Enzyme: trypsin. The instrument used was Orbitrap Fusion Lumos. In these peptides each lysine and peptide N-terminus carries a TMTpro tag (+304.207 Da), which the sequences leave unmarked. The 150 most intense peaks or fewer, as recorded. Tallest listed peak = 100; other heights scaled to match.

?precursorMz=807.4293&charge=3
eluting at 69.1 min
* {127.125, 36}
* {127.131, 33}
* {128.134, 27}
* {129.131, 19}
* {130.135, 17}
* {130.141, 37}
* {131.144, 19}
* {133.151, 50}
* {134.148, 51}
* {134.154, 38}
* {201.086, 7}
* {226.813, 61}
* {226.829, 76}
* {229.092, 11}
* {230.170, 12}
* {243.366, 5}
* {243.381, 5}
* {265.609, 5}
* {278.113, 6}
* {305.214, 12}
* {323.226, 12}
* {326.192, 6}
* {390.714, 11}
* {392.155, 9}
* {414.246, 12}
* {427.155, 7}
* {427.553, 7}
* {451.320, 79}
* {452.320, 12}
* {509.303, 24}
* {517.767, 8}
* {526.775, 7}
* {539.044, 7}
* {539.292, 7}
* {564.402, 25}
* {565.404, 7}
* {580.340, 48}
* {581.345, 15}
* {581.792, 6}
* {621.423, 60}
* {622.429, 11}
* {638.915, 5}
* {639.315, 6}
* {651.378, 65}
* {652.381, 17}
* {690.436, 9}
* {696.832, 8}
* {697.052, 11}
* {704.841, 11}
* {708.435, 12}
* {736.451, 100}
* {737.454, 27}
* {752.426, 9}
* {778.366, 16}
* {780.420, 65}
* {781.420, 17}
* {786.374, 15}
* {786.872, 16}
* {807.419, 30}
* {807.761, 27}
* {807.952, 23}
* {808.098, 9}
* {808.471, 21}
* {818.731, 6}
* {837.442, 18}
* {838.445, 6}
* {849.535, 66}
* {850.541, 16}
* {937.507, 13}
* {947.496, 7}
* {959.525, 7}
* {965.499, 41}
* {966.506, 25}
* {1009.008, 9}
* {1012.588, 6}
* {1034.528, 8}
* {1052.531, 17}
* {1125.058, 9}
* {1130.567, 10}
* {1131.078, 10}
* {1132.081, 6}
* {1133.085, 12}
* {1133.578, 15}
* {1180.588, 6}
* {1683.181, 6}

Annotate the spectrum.
451.320 → y1 +K
564.402 → y2 +L
621.423 → y3 +G
736.451 → y4 +N[+0.9840]
849.535 → y5 +L
1012.588 → y6 +Y
509.303 → b2 +GF
580.340 → b3 +A
651.378 → b4 +A
780.420 → b5 +E
837.442 → b6 +G
965.499 → b7 +Q
1052.531 → b8 +S
1180.588 → b9 +Q
947.496 → b7-H2O
1034.528 → b8-H2O
752.426 → a5
937.507 → a7
201.086 → internal-AE
229.092 → internal-NN
278.113 → internal-NY
392.155 → internal-NNY
305.214 → intact tag
127.125 → reporter
127.131 → reporter
128.134 → reporter
129.131 → reporter
130.135 → reporter
130.141 → reporter
131.144 → reporter
133.151 → reporter
134.148 → reporter
134.154 → reporter
452.320 → y1 13C
565.404 → y2 13C
581.345 → b3 13C
622.429 → y3 13C
652.381 → b4 13C
737.454 → y4 13C
781.420 → b5 13C
838.445 → b6 13C
850.541 → y5 13C
966.506 → b7 13C

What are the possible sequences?
GFAAEGQSQNNYLN[+0.9840]GLK
Probability: 99%

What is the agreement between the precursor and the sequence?
The theoretical m/z is 807.4282, which gives an error of +1.3 ppm.

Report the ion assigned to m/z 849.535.
The peak at m/z 849.535 is the ion y5, which here means the last 5 residues (LNGLK), charge 1+.

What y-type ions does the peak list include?
y1, y2, y3, y4, y5 and y6.

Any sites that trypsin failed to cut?
Zero.